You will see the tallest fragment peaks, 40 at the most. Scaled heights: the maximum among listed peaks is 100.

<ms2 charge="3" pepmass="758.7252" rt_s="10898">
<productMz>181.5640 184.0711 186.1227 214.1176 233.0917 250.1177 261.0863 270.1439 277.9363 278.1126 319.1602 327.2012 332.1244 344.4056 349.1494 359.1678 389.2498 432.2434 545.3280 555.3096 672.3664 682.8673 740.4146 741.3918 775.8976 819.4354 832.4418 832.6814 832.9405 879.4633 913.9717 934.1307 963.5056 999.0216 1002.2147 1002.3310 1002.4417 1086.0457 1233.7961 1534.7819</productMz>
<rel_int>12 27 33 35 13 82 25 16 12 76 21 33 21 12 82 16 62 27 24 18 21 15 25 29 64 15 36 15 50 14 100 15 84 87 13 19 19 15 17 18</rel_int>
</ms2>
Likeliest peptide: NYAVYLGEFLERFPADTLR (very strong)
Modified residues: none | Monoisotopic mass: 2273.1481 Da | Source protein: Methionine--tRNA ligase (metG, P59077) | Protein's organism: Chlorobaculum tepidum | Measured neutral mass: 2273.154 Da
Ions assigned:
  389.25 y3
  672.37 y6
  819.44 y7
  682.87 y11^2
  775.90 y13^2
  832.44 y14^2
  913.97 y15^2
  963.51 y16^2
  999.02 y17^2
  278.11 b2
  349.15 b3
  186.12 y3-18^2
  261.09 b2-17
  332.12 b3-17
  250.12 a2
  832.94 y14^2+i

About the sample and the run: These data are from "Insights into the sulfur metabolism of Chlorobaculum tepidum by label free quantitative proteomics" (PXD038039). Sample origin: Chlorobaculum tepidum TLS. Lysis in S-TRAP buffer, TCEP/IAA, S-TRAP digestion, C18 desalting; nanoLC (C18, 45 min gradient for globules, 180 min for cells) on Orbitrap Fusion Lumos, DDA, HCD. Proteins were subjected to digestion with trypsin. Fragmentation by HCD.